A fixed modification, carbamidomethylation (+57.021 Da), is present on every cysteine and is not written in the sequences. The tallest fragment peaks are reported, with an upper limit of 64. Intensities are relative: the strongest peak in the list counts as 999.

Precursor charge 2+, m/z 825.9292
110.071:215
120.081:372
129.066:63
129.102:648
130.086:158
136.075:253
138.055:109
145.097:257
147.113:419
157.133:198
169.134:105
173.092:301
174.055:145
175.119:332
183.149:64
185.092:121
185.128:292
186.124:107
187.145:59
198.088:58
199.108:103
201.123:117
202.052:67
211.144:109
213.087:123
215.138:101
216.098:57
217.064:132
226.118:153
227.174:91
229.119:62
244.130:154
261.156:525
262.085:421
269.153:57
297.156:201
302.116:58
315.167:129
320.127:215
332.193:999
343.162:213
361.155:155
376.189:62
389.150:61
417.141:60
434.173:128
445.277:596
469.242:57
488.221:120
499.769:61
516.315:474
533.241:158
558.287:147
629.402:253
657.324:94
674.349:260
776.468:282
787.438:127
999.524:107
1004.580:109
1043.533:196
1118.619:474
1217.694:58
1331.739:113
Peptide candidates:
1) TAM(ox)NVNDIFLAIANK - 99%
Modifications: oxidation on M3 | Matched intensity: 68% | Bonds covered: 12 of 14 | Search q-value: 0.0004 | Order taken from the database: T1-A2, D7-I8
Annotation: 147.11 y1 | 261.16 y2 | 332.19 y3 | 445.28 y4 | 516.32 y5 | 629.40 y6 | 776.47 y7 | 1004.58 y9 | 1118.62 y10 | 1217.69 y11 | 1331.74 y12 | 173.09 b2 | 320.13 b3 | 434.17 b4 | 533.24 b5 | 129.10 y1-H2O | 130.09 y1-NH3 | 244.13 y2-NH3 | 315.17 y3-NH3 | 302.12 b3-H2O | 417.14 b4-NH3 | 469.24 b5-CH4SO | 145.10 a2 | 157.13 internal LA-CO | 185.13 internal LA | 201.12 internal DI-CO | 229.12 internal DI | 262.09 internal M(ox)N | 343.16 internal NDI | 361.16 internal M(ox)NV | 376.19 internal DIF | 120.08 imm. F

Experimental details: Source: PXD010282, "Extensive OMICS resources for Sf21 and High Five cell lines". The study covers Spodoptera frugiperda and Trichoplusia ni. Conditions of this sample: strain: Sf21; material: cells; extract: tryptic peptides, high pH reversed-phase prefractionated; method: MaxQuant Andromeda peak list, HCD FTMS. Peptides were generated by digestion with trypsin. Peaks come from MaxQuant's processed lists, in which most multiply charged fragments are given as 1+.